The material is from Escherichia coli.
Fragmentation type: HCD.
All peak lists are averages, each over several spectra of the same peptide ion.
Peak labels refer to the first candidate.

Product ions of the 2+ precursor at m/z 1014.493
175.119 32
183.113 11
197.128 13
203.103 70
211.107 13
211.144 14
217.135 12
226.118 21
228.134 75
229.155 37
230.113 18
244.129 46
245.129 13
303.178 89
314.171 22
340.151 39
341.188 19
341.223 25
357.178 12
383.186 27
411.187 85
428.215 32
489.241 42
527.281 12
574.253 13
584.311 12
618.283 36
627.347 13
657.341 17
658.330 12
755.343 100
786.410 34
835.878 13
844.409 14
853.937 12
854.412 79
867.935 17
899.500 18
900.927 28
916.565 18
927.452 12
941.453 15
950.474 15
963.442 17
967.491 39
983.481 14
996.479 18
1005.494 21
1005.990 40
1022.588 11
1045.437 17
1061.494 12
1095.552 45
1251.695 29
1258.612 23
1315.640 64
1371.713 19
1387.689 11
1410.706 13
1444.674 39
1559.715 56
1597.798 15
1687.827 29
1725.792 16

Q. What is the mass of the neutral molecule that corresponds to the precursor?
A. 2026.971 Da = 2 × (m/z − 1.00728).

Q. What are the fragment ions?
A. 175.119: y1 +R; 303.178: y3 +GA; 489.241: y5 +AD; 618.283: y6 +E; 755.343: y7 +H; 854.412: y8 +V; 967.491: y9 +I; 1095.552: y10 +Q; 1258.612: y11 +Y; 1315.640: y12 +G; 658.330: y12++; 1444.674: y13 +E; 1559.715: y14 +D; 900.927: y16++ +LQ; 228.134: b2 +LN; 341.223: b3 +L; 584.311: b5 +QD; 1061.494: b9; 1410.706: b12 +IVH; 1725.792: b15 +EAD; 927.452: b17++ +GA; 950.474: y9-NH3; 835.878: y15-NH3++; 211.107: b2-NH3; 1005.494: precursor-H2O++; 1005.990: precursor-NH3++; 357.178: int LQD

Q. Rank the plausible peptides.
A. LNLQDEGYQIVHEADGAR [very strong]

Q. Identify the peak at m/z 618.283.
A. m/z 618.283 = y6; the last 6 residues (EADGAR), charge 1+.

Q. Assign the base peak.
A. It is y7 at m/z 755.343: the last 7 residues (HEADGAR), charge 1+.

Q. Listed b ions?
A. b2, b3, b5, b9, b12, b15 and b17.